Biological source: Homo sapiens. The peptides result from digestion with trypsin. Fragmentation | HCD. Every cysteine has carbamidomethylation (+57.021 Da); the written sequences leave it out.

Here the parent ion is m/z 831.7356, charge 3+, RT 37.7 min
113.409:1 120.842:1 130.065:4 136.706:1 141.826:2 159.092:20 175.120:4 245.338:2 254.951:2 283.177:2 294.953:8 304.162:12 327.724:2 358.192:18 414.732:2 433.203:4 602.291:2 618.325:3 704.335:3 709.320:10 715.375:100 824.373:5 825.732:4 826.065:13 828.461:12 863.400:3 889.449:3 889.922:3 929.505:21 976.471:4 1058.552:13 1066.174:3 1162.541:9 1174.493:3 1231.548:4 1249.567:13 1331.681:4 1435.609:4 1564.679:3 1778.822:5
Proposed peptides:
* SREQTLSSSGESWETLPGKEER: secure, 99%
PTMs: none; Elemental formula: C103H165N31O41; Mass error: +2.8 ppm; Intensity explained: 88%; Precursor neutral mass: 2492.185 Da
Annotated peaks: W immonium 159.09 | y1 175.12 | int. PGK 283.18 | y2 304.16 | b6^2+ 358.19 | y7^2+ 414.73 | y3 433.20 | b5 602.29 | y5 618.33 | b13-18^2+ 709.32 | b6 715.38 | b15-18^2+ 824.37 | prec-18^3+ 825.73 | prec-17^3+ 826.07 | y7 828.46 | b8 889.45 | b16^2+ 889.92 | y8 929.51 | b9 976.47 | y9 1058.55 | b11 1162.54 | b12-18 1231.55 | b12 1249.57 | y11 1331.68 | b14 1564.68 | b16 1778.82